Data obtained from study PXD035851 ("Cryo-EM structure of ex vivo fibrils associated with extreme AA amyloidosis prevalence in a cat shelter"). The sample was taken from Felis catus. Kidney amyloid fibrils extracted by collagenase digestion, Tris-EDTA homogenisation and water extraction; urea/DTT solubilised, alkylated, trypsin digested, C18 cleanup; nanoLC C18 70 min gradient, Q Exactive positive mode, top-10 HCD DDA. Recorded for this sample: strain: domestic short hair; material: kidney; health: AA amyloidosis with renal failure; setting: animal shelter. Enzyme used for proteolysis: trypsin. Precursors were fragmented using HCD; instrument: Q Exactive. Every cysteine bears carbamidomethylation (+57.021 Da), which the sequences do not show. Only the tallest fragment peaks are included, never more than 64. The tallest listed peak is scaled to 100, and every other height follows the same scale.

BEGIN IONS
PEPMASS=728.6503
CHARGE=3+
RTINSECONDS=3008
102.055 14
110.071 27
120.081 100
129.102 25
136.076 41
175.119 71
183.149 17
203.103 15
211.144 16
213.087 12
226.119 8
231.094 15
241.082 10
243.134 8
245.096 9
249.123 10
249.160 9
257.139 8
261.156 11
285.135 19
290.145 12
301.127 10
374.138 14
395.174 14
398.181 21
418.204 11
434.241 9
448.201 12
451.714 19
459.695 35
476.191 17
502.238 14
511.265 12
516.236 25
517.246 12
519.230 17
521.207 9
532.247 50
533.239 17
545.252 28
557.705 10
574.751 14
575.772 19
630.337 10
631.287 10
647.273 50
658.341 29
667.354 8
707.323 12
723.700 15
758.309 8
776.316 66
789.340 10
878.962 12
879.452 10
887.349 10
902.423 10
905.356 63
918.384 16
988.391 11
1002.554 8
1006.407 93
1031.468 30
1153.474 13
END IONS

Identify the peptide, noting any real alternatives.
IPYHFPM[Oxidation]EFTEEDNQDR 0.99

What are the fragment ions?
175.119 is y1 | 290.145 is y2 | 418.204 is y3 | 532.247 is y4 | 647.273 is y5 | 776.316 is y6 | 905.356 is y7 | 1006.407 is y8 | 1153.474 is y9 | 211.144 is b2 | 511.265 is b4 | 658.341 is b5 | 902.423 is b7 | 451.714 is b7++ | 1031.468 is b8 | 516.236 is b8++ | 758.309 is y6-H2O | 887.349 is y7-H2O | 988.391 is y8-H2O | 631.287 is b10-H2O++ | 183.149 is a2 | 630.337 is a5 | 245.096 is int(PM[Oxidation]) | 249.123 is int(FT) | 257.139 is int(HF-CO) | 285.135 is int(HF) | 301.127 is int(YH) | 374.138 is int(PM[Oxidation]E) | 398.181 is int(PYH) | 448.201 is int(YHF) | 521.207 is int(FPM[Oxidation]E) | 545.252 is int(PYHF) | 789.340 is int(PYHFPM[Oxidation]) | 102.055 is imm E | 110.071 is imm H | 120.081 is imm F | 136.076 is imm Y

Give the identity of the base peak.
The signal at m/z 120.081 corresponds to imm F, namely the immonium ion of phenylalanine.